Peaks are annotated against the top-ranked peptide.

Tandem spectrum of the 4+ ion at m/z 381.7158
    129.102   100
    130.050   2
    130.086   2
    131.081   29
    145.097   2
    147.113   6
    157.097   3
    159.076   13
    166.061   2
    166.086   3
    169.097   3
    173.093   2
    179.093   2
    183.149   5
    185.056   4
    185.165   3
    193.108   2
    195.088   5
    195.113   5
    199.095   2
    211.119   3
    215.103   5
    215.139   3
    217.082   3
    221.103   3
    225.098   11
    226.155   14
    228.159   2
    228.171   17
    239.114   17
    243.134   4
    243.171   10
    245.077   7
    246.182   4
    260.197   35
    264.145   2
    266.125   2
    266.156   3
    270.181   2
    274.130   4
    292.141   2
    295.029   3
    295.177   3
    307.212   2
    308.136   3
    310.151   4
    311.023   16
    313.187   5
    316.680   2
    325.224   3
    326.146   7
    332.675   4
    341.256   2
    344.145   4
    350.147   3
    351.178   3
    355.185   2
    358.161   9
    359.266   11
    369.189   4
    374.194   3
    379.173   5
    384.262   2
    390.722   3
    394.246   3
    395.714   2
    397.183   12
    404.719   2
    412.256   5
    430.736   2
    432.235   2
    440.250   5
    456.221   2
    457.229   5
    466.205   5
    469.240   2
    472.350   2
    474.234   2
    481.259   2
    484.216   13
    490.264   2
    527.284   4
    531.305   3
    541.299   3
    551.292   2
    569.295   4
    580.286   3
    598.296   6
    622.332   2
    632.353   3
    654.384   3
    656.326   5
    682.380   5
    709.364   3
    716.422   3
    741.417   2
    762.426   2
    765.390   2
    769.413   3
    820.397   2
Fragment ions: 131.081 a2, 159.076 b2, 199.095 b4^2, 243.171 y2-NH3, 260.197 y2, 292.141 internal ATH-H2O, 295.177 internal SPK-H2O, 308.136 internal THS-H2O, 310.151 internal ATH, 313.187 internal SPK, 325.224 internal PKV, 326.146 internal THS, 341.256 y3-H2O, 344.145 internal VDE, 355.185 b7^2, 358.161 internal DEL, 359.266 y3, 369.189 a4, 379.173 b4-H2O, 395.714 b8-H2O^2, 397.183 b4, 404.719 b8^2, 412.256 internal SPKV, 440.250 internal PKVD, 456.221 a5, 457.229 internal VDEL, 466.205 b5-H2O, 472.350 y4, 484.216 b5, 569.295 internal PKVDE, 682.380 internal PKVDEL, 709.364 b7, 716.422 y6, 762.426 prec^2
Best candidate: SATHSPKVDELVKL 0.99
Mods: none
Matched intensity: 39%
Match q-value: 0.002
Measured neutral mass: 1522.834 Da
Order not fixed by the main ion series: S1-A2, T3-H4, P6-K7, D9-E10, K13-L14

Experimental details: The sample is from Caenorhabditis elegans. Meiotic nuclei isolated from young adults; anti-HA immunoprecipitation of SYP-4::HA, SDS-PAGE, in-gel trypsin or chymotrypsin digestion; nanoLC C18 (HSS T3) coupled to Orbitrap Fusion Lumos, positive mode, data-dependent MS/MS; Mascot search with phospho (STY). Conditions of this sample: strain: syp-4::ha(ie29); gfp::cosa-1(meIs8); genotype: HA-tagged SYP-4, GFP-tagged COSA-1; material: meiotic nuclei from germline; time: young adult (48 hours after L1); medium: peptone-enriched nematode growth medium with E. coli OP50; treatment: bait: anti-HA antibody (SYP-4::HA); extract: anti-HA immunoprecipitation, in-gel digestion. Proteins were proteolysed with chymotrypsin.